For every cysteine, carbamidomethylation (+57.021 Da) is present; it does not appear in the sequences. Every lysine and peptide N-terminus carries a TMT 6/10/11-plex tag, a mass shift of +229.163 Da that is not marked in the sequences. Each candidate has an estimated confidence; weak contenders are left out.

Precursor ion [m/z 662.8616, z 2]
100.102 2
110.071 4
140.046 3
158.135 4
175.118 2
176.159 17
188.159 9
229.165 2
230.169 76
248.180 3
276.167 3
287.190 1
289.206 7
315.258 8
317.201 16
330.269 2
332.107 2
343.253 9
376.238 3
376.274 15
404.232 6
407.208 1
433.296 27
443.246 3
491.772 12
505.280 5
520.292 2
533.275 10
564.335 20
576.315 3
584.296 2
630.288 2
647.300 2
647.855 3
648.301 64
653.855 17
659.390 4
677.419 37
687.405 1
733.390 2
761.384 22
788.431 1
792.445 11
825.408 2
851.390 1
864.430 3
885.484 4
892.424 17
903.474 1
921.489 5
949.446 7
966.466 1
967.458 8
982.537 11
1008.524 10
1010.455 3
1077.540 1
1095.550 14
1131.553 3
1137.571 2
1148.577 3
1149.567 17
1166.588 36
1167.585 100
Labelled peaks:
| m/z | ion |
|---|---|
| 230.169 | tag ion |
| 289.206 | a1 |
| 317.201 | b1 |
| 332.107 | SED internal |
| 376.238 | a2 |
| 376.274 | y1 |
| 404.232 | b2 |
| 433.296 | y2 |
| 505.280 | a3 |
| 533.275 | b3 |
| 564.335 | y3 |
| 630.288 | b4-H2O |
| 648.301 | b4 |
| 653.855 | parent-H2O(2+) |
| 677.419 | y4 |
| 733.390 | a5 |
| 761.384 | b5 |
| 792.445 | y5 |
| 864.430 | a6 |
| 892.424 | b6 |
| 903.474 | y6-H2O |
| 921.489 | y6 |
| 949.446 | b7 |
| 1008.524 | y7 |
Possible identities:
1. SSEDLMGK (confident)
Modified residues: only the fixed ones; Formula: C50[13C]8H99N11[15N]2O19S; Monoisotopic mass: 1323.7110 Da; Intensity explained: 55%; Cleavages seen: 7 of 7; Source protein: G-protein coupled receptors family 1 profile domain-containing protein (NEMVEDRAFT_v1g222206, A7T4G9); Protein's organism: Nematostella vectensis; Measured neutral mass: 1323.709 Da

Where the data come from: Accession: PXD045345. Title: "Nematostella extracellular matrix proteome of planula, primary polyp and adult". In terms of species, the sample is from Nematostella vectensis. Recorded for this sample: material: decellularized mesoglea (extracellular matrix). For digestion, trypsin was used. Spectra from Q Exactive.